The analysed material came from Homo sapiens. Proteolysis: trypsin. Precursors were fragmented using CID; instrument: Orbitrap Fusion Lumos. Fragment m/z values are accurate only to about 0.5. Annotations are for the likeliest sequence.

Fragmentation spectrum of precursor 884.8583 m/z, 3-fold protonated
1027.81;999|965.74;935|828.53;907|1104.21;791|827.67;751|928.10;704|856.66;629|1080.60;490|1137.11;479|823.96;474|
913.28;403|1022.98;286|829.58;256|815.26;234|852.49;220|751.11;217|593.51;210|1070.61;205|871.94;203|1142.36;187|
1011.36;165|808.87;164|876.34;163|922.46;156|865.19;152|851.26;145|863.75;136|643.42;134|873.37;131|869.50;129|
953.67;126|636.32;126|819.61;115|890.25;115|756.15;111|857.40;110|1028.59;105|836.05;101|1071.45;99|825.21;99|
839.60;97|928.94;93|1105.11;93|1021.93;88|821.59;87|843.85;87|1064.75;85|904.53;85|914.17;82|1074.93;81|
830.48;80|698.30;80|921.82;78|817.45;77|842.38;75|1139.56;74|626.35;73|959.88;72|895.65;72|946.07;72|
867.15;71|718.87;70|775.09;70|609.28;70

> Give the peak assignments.
ion	m/z
y5	828.53
y10++	815.26
y13++ +STL	965.74
y15++ +DN	1080.60
y16++ +L	1137.11
b6	609.28
b15++	913.28
b18++ +PIL	1074.93
y5 iso1	829.58

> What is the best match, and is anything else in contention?
IGPILDNSTLQSEVK(+229.16)PILEK(+229.16) (99%)

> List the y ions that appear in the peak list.
y5, y10, y13, y15 and y16.

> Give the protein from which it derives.
Serine/threonine-protein phosphatase 2A 65 kDa regulatory subunit A alpha isoform (PPP2R1A, P30153), residues 547 to 566.

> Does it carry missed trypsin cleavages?
It has none.

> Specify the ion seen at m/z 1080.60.
The ion observed at m/z 1080.60 is y15++. It represents the last 15 residues (DNSTLQSEVKPILEK), charge 2+.